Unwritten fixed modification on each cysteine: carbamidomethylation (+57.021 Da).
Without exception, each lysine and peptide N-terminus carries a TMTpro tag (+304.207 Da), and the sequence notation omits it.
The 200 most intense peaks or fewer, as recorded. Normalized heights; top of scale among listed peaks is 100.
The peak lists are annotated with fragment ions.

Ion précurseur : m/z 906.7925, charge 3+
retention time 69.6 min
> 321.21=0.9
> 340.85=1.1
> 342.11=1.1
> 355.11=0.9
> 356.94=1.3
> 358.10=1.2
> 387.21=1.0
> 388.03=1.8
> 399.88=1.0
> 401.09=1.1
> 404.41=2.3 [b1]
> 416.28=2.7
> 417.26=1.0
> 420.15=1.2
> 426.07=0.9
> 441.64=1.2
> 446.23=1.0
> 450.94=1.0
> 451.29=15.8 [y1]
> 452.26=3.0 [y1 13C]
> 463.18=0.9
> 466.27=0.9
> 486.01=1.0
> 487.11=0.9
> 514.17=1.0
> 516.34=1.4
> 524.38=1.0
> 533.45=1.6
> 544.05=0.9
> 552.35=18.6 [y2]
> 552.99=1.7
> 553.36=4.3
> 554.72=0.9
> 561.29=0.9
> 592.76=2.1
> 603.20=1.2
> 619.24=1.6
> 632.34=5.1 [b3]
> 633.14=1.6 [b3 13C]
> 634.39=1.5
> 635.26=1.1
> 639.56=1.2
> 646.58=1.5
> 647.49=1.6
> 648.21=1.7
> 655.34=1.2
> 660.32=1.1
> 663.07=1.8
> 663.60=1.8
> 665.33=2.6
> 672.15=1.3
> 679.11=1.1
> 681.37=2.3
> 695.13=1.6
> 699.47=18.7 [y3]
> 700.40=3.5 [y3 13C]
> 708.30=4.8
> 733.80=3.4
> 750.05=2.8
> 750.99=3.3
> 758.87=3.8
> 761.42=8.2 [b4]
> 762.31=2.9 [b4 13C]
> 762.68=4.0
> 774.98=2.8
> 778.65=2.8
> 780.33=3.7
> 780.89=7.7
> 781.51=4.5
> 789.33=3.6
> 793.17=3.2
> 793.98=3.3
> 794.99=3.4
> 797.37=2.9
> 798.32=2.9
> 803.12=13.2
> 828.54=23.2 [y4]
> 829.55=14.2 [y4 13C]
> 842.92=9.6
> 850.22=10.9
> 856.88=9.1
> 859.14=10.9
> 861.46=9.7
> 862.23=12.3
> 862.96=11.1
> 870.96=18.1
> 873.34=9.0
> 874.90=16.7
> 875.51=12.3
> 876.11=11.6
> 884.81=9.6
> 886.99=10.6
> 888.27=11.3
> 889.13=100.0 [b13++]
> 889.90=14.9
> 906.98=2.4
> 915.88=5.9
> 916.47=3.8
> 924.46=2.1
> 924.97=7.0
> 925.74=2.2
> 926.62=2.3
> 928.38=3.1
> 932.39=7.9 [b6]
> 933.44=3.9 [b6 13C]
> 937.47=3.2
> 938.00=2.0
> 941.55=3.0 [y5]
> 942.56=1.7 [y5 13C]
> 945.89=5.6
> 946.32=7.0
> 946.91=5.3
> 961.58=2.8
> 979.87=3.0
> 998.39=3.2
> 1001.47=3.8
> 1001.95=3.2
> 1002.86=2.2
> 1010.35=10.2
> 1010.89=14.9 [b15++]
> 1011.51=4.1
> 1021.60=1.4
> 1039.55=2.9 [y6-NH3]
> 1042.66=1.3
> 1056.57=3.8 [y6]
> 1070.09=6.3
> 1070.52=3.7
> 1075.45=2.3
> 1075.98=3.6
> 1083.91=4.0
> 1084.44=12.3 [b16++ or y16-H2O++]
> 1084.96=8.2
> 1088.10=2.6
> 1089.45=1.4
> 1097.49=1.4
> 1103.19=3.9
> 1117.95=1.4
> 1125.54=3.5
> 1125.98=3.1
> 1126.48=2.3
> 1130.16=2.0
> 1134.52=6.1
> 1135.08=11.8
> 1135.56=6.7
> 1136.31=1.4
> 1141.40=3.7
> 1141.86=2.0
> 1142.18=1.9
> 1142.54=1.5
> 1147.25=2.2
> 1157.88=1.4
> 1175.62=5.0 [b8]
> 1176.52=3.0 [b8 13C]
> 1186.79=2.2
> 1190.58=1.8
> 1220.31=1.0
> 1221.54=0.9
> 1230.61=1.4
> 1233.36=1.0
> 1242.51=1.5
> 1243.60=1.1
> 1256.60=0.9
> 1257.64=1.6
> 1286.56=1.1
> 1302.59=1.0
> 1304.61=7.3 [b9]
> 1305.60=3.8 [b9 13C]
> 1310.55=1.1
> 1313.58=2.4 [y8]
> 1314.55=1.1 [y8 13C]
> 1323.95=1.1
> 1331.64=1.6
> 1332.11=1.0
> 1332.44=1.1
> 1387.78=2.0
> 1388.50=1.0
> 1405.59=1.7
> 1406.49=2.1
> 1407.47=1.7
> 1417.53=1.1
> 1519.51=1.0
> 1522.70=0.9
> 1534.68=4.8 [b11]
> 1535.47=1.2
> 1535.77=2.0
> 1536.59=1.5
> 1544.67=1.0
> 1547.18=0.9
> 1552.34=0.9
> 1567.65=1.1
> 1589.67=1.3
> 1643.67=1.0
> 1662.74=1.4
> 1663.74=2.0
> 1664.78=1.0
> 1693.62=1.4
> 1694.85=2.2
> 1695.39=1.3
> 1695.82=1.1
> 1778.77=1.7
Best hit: VEVEGNDQETEQDIEFTK, near certain
Modified residues: only the fixed ones | Chemical formula: C104[13C]14H186N24[15N]4O44 | Calculated mass: 2717.3529 Da | Intensity explained: 34% | Species: Streptomyces formicae | Observed mass: 2717.356 Da | Order not fixed by the main ion series: E2-V3, G5-N6, D7-Q8

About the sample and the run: The sample under study is from Streptomyces formicae. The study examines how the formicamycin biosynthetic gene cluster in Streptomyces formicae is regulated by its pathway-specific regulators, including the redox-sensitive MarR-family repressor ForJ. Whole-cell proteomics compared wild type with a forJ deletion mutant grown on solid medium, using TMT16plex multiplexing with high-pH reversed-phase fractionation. Sample conditions: material: whole-cell biomass; medium: SFM agar; time: 5 days growth. Proteins were cut into peptides with trypsin. Which instrument and fragmentation? Orbitrap Eclipse and CID. Fragment masses are of low resolution, good to about 0.5 m/z.